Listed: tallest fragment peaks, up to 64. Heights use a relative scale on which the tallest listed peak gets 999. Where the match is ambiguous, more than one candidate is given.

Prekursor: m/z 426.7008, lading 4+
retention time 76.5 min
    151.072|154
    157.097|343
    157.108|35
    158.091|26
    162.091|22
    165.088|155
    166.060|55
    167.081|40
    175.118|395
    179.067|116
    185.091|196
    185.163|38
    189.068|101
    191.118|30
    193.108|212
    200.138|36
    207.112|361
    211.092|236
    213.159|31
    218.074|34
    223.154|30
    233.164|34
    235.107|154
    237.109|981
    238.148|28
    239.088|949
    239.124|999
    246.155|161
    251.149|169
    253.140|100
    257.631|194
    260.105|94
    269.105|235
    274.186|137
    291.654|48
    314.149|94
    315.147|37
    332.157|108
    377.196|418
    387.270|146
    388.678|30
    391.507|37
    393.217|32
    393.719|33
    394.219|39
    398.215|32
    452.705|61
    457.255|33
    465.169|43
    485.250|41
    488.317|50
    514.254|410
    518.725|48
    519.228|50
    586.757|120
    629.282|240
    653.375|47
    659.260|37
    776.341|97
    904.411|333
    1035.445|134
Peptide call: AP(+15.99)SFIHMGAFDHMAR
P(correct): 90%
Also possible: APSFIHM(+15.99)GAFDHMAR - 10%
Localization is not certain.
Modified residues: oxidation on P2 | Theoretical neutral mass: 1702.7708 Da | Precursor mass error: +1.9 ppm | Observed mass: 1702.774 Da
Interpreted peaks for the first candidate:
377.196,y3
514.254,y4
175.118,y1
157.097,a2
904.411,y8
629.282,y5
185.091,b2
257.631,y4++
246.155,y2
1035.445,y9
586.757,y10++
776.341,y6
260.105,internal MGA
452.705,y8++
485.250,internal SFIH
167.081,b2-H2O
315.147,y5++
391.507,y10+++
157.108,y1-H2O
398.215,internal FIH
388.678,y6++
158.091,y1-NH3

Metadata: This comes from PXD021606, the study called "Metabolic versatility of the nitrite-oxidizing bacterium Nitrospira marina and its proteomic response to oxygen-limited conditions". Sample organism: Nitrospira marina Nb-295. Experimental condition: strain: Nb-295; material: cells. Cleavage enzyme: trypsin. Acquired on Q Exactive.